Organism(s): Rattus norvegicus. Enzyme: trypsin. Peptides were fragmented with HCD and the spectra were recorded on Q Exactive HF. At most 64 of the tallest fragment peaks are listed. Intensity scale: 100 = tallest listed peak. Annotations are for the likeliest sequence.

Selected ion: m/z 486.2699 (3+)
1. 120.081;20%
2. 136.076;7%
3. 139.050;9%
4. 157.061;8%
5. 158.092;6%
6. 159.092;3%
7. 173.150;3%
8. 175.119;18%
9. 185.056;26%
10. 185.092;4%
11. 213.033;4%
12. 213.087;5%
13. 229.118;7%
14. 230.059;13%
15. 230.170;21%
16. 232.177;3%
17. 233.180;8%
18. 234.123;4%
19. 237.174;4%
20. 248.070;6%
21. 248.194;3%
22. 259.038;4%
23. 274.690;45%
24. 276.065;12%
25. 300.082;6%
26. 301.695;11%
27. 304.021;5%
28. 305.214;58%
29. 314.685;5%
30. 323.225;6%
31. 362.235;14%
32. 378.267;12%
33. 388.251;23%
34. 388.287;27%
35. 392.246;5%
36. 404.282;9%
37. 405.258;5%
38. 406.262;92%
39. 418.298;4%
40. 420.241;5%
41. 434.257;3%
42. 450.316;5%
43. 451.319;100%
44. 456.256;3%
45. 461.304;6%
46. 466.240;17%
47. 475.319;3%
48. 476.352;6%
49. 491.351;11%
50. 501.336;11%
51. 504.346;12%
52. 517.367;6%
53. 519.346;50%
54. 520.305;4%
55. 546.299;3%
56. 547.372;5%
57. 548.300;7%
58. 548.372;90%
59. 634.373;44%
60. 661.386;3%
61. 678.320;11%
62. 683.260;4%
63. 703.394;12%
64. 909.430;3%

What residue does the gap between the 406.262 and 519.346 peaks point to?
The observed gap, 113.084, agrees with the residue mass of leucine or isoleucine (L/I), 113.084.

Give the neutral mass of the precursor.
In daltons, 1455.788, from (m/z − 1.00728) × 3.

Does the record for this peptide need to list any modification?
Yes, a TMTpro tag on the N-terminus, carbamidomethylation on C4 and a TMTpro tag on K7.

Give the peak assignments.
y1 +K(tmtpro) 451.319, y2 +P 548.372, y2^2 274.690, b1 +(tmtpro)-T 406.262, b2 +L 519.346, b3 +D 634.373, b5 +C(cam)D 909.430, b2-H2O 501.336, a1 378.267, a2 491.351, int. DP-CO 185.092, int. DP 213.087, int. LD 229.118, int. DC(cam)-CO 248.070, int. DC(cam) 276.065, cleaved tag 305.214

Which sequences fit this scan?
(tmtpro)-TLDC(cam)DPK(tmtpro)
Certainty: 95%

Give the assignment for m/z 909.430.
The annotation at m/z 909.430 is b5, which stands for the first 5 residues (TLDCD), charge 1+.